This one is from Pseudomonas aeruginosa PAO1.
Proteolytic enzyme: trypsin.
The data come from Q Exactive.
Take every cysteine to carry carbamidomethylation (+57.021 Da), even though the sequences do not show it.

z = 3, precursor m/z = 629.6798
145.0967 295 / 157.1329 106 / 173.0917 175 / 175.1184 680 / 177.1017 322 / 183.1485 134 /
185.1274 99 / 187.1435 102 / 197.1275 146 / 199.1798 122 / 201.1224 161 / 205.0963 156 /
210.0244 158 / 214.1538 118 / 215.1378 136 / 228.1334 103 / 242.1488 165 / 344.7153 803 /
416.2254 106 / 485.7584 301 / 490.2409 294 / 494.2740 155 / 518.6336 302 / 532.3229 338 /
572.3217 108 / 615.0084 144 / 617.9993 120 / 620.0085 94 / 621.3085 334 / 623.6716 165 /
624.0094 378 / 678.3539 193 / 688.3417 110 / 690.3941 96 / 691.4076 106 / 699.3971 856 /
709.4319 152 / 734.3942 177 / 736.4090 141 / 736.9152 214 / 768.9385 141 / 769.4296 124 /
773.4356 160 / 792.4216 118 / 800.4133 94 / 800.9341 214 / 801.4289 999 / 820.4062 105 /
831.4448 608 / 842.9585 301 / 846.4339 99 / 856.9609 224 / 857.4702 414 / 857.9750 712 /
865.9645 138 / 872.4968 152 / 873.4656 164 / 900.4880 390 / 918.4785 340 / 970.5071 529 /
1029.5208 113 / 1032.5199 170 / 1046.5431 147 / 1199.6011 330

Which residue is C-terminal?
Arginine (R).

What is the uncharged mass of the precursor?
1886.018 Da, obtained as 3 × (m/z − 1.00728).

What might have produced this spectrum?
GFERPTLVPSDRPFLR - almost certain

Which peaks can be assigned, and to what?
y1 at 175.1184, a2 at 177.1017, internal-TL-CO at 187.1435, internal-VP at 197.1275, b2 at 205.0963, internal-TL at 215.1378, y5^2 at 344.7153, y8-NH3^2 at 485.7584, b4 at 490.2409, y8^2 at 494.2740, y13^3 at 518.6336, y4 at 532.3229, prec-H2O^3 at 623.6716, prec-NH3^3 at 624.0094, b12^2 at 678.3539, b6 at 688.3417, y12-H2O^2 at 690.3941, y12^2 at 699.3971, y13-NH3^2 at 768.9385, b14^2 at 800.4133, b7 at 801.4289, b15^2 at 856.9609, b15^2 isotope at 857.4702, b15^2 2nd isotope at 857.9750, a8 at 872.4968, y7-NH3 at 873.4656, b8 at 900.4880, y8-NH3 at 970.5071, b11 at 1199.6011